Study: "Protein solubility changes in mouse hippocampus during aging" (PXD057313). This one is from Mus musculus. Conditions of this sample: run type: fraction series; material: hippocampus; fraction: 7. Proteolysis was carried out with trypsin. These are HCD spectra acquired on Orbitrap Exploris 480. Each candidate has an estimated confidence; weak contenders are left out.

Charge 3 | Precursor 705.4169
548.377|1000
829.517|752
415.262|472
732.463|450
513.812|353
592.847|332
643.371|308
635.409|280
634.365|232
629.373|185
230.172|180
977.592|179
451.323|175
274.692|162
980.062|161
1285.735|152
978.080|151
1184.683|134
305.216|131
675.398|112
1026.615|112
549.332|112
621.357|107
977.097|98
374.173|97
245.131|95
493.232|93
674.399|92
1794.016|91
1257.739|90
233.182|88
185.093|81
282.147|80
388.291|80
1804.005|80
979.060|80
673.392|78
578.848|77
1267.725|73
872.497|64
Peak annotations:
ion	m/z
y1 +K[+304.2071]	451.323
y2 +P	548.377
y2^2+	274.692
y3 +S	635.409
y4 +P	732.463
y5 +P	829.517
y5^2+	415.262
b4	1026.615
b4^2+	513.812
b5^2+ +A	549.332
b6 +S	1184.683
b6^2+	592.847
b7 +T	1285.735
b7^2+	643.371
b7-H2O	1267.725
b7-H2O^2+	634.365
a7	1257.739
internal PS	185.093
internal PPS	282.147
intact tag	305.216
Putative peptide: [+304.2071]-SK[+304.2071]SDASTPPSPK[+304.2071] [high]
Modified residues: a TMTpro tag on the N-terminus, a TMTpro tag on K2 and a TMTpro tag on K12 | Chemical formula: C74[13C]21H159N17[15N]6O29 | Theoretical neutral mass: 2113.2201 Da | Bonds covered: 8 of 11 | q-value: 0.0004 | From protein: Calnexin (Canx, P35564) | Residues: 47-58 | Measured neutral mass: 2113.229 Da